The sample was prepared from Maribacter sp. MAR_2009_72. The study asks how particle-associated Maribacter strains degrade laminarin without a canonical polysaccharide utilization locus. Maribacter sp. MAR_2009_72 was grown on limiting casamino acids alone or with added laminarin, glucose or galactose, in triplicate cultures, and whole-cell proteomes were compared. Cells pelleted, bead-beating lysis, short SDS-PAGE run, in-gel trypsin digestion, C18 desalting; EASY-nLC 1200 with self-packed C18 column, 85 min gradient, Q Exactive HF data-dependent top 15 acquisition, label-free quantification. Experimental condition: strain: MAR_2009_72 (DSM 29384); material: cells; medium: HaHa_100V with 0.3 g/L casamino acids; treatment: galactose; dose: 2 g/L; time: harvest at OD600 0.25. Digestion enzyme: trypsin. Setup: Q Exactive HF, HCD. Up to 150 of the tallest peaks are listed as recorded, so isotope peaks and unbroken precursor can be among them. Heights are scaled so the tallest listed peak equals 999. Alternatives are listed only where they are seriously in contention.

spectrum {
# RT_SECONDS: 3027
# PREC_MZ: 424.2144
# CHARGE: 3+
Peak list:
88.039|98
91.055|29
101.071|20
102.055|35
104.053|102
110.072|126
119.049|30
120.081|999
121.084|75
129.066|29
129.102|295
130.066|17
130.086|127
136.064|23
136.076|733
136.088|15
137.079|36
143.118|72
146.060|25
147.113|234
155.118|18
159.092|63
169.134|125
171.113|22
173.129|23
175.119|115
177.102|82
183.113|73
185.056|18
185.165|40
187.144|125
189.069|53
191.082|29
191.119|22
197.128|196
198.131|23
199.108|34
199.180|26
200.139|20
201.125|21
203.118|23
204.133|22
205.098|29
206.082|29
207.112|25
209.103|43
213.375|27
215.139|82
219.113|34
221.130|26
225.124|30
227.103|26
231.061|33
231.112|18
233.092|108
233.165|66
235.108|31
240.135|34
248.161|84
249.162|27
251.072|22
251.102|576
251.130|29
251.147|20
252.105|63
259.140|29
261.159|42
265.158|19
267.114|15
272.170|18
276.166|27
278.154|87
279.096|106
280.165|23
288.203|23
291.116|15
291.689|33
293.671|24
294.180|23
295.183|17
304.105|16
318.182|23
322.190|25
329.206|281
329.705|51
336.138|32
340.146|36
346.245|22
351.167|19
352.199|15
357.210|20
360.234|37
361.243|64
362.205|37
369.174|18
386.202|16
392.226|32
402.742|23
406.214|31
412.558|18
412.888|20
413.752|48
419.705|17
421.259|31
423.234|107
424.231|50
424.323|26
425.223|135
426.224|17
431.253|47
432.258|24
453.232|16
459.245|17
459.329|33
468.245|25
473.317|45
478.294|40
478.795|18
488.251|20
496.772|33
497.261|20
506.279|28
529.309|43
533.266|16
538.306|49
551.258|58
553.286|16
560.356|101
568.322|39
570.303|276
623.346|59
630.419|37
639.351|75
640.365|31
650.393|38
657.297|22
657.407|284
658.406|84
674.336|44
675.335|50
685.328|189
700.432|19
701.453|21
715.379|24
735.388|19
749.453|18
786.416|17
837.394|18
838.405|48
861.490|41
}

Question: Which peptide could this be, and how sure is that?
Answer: DYMGFPSLGRK
Confidence in the match: very high, 99%

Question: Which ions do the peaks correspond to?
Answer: 88.039: a1; 104.053: immonium M; 120.081: immonium F; 121.084: immonium F M+1; 129.102: y1-H2O; 130.086: y1-NH3; 136.076: immonium Y; 137.079: immonium Y M+1; 143.118: internal LG-CO; 147.113: y1; 171.113: internal LG; 173.129: internal SL-CO; 177.102: internal GF-CO; 183.113: internal SL-H2O; 189.069: internal MG; 201.125: internal SL; 205.098: internal GF; 251.102: a2; 252.105: a2 M+1; 272.170: y5-NH3(2+); 279.096: b2; 329.206: y6(2+); 329.705: y6(2+) M+1; 336.138: internal MGF; 360.234: y3; 402.742: y7(2+); 431.253: y8(2+); 473.317: y4; 488.251: y9-NH3(2+); 496.772: y9(2+); 560.356: y5; 640.365: y6-NH3; 657.407: y6; 658.406: y6 M+1; 861.490: y8
Probably mixed in: QKEVFTIFMK, 3+, precursor 424.23. Ions: 278.154: y2; 386.202: b3; 425.223: y3; 538.306: y4; 639.351: y5